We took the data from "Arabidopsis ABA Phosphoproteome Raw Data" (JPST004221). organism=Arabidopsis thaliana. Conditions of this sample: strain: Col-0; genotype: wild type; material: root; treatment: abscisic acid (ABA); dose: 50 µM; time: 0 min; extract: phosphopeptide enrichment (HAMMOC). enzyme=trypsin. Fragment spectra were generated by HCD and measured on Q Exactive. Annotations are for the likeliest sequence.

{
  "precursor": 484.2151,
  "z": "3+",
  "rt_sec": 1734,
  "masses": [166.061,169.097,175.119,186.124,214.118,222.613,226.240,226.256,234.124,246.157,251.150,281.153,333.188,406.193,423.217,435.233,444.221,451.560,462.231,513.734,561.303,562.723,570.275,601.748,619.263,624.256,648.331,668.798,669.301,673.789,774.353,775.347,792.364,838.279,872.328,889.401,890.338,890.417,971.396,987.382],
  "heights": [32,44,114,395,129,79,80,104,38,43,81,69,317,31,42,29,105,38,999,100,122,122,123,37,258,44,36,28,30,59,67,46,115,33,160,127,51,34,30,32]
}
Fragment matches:
y1 +R	175.119
y2 +A	246.157
y3 +S	333.188
y4 +E	462.231
y5 +V	561.303
y5++	281.153
y6 +S	648.331
y9 +GS(ph)D	987.382
y10++ +H	562.723
y11++ +I	619.263
y12++ +V	668.798
b2 +NV	214.118
b8	890.338
y4-H2O	444.221
y4-H2O++	222.613
y9-H3PO4	889.401
y10-H3PO4++	513.734
y11-H3PO4++	570.275
b8-H3PO4	792.364
b8-H2O	872.328
b9-H2O	971.396
a2	186.124
precursor-H3PO4+++	451.560
int(IH)	251.150
y12++ isotope	669.301
Proposed sequence: NVIHGS(ph)DSVESAR
Estimated probability: 99%
Precursor mass error: -1.0 ppm | Protein match: Nucleoside diphosphate kinase 1 (NDK1, P39207) | Location: 112-124 | Species: Arabidopsis thaliana | Neutral mass: 1449.623 Da